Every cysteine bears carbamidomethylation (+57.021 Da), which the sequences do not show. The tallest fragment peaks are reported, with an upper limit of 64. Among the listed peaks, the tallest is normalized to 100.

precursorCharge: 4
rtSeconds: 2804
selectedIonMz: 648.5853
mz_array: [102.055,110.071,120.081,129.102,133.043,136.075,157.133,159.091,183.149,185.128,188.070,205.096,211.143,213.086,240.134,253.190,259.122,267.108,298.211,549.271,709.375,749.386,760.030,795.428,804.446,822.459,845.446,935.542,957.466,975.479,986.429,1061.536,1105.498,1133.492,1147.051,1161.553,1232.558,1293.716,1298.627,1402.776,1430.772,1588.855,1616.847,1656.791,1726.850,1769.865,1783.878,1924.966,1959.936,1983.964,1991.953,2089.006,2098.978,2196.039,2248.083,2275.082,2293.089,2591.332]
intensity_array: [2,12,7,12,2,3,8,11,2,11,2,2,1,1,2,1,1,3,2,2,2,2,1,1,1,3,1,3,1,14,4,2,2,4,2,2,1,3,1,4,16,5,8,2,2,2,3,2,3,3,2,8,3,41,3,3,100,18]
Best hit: HEWKKLIMVQHWPETVCEKI
Probability correct: 90%
Modifications: only the fixed ones; Chemical formula: C119H183N31O30S2; Theoretical neutral mass: 2590.3189 Da; Bond coverage: 9 of 19; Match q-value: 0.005; Species: Homo sapiens; Precursor neutral mass: 2590.312 Da
Ions assigned:
2591.33  p
1430.77  b11
975.48  y8
110.07  immonium H
159.09  immonium W
1616.85  b12
1588.86  a12
1402.78  a11
822.46  b6
935.54  b7
267.11  b2
1293.72  b10
1161.55  y9
102.06  immonium E
749.39  y6
1769.87  y14
709.38  b5
1656.79  y13
133.04  immonium C(cam)
549.27  y4
1298.63  y10
957.47  y8-18
804.45  b6-18

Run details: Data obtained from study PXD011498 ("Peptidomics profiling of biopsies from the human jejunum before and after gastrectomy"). The sample was prepared from Homo sapiens. Conditions of this sample: material: jejunum biopsy tissue; extract: peptides, guanidine HCl homogenate, acetonitrile precipitation, HLB solid phase extraction, reduced and alkylated. Digestion protocol: none (no protease). Spectrometer: Q Exactive.